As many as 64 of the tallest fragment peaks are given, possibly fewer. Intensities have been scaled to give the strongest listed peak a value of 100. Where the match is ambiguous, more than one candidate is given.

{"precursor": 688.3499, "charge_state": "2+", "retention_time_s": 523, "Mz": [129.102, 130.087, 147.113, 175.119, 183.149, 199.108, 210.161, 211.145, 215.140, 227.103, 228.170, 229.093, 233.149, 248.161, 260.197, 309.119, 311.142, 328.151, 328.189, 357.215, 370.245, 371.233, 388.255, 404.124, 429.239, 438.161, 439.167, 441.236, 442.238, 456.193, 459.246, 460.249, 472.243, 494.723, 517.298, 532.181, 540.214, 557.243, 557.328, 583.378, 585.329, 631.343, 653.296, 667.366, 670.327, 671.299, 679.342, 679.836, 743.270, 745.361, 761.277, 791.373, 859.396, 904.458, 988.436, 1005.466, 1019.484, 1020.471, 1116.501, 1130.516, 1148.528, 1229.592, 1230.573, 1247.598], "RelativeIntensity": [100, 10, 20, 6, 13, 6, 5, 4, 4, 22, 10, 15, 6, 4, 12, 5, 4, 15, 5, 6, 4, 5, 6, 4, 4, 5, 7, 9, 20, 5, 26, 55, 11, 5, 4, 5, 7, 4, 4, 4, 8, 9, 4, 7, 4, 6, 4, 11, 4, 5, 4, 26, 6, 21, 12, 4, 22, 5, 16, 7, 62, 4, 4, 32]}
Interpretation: KVEDIC[Carbamidomethyl]NEQIK
Probability: 0.99
Runners-up: -
Theoretical neutral mass: 1374.6813 Da; Share of listed intensity explained: 62%; Bond coverage: 10 of 10; Protein: Alanine--tRNA ligase, mitochondrial (ALA1, P40825); Position in protein: 672-682; Organism: Saccharomyces cerevisiae
Matched peaks: y1-H2O 129.102 | y9 1148.528 | y10 1247.598 | y6 791.373 | y8 1019.484 | y7 904.458 | y1 147.113 | b9 1116.501 | b8 988.436 | y2 260.197 | precursor-NH3 2+ 679.836 | b4 472.243 | y1-NH3 130.087 | b2 228.170 | y5 631.343 | b5 585.329 | y9-H2O 1130.516 | b7 859.396 | b3 357.215 | y3 388.255 | b6 745.361 | internal-C[Carbamidomethyl]NEQ 532.181 | y3-NH3 371.233 | b2-H2O 210.161 | b8 2+ 494.723 | b2-NH3 211.145 | b10 1229.592 | y3-H2O 370.245 | y4 517.298 | internal-C[Carbamidomethyl]NE 404.124 | y10-NH3 1230.573 | a5 557.328 | precursor-H2O 2+ 679.342

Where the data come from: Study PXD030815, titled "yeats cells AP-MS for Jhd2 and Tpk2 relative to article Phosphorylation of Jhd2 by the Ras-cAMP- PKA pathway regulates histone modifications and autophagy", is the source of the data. Species of origin: Saccharomyces cerevisiae. The sample: material: affinity-purified protein complexes from cell lysate; medium: YPD rich medium; time: grown to OD600 1.0; extract: anti-FLAG or IgG bead affinity purification, on-bead trypsin digest. Digested with trypsin. Instrument used: Q Exactive HF. Fragmentation used: HCD.